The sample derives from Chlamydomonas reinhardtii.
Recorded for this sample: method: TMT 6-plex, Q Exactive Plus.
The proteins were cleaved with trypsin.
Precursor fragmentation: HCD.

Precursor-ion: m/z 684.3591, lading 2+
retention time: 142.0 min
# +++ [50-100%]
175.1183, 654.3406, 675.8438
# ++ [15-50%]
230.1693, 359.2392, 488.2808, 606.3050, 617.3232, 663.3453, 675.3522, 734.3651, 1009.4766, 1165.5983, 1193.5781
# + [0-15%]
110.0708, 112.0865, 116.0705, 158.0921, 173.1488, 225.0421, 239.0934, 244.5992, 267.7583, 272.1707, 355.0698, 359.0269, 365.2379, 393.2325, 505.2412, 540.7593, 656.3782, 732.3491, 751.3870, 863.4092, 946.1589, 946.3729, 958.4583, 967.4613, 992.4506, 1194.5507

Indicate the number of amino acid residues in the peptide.
9 amino acid residues.

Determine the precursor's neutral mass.
1366.704 Da, which is the difference m/z − 1.00728 multiplied by 2.

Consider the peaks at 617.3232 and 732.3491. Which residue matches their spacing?
Difference 115.0259, in line with aspartate (D) (residue mass 115.0269).

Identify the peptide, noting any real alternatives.
[+229.1629]-YSRDEEALR, probability 0.99

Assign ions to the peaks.
y1: 175.12
prec-NH3++: 675.84
tag ion: 230.17
prec-H2O++: 675.35
y5: 617.32
b6: 1009.48
y3: 359.24
y4: 488.28
b4-NH3: 734.37
b6-NH3: 992.45
b7++: 540.76
immonium R-NH3: 112.09
b6++: 505.24
y6: 732.35
y1-NH3: 158.09
y8-NH3: 958.46
b4: 751.39
b1: 393.23
b5-NH3: 863.41
a1: 365.24

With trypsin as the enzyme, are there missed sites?
1 missed, following R3.

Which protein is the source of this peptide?
Uncharacterized protein (CHLRE_01g025400v5, A0A2K3E6E5), residues 1909 to 1917.

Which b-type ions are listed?
b1, b4, b6 and b7.

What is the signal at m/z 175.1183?
The peak at m/z 175.1183 is assigned to y1, which represents the last residue (R), charge 1+.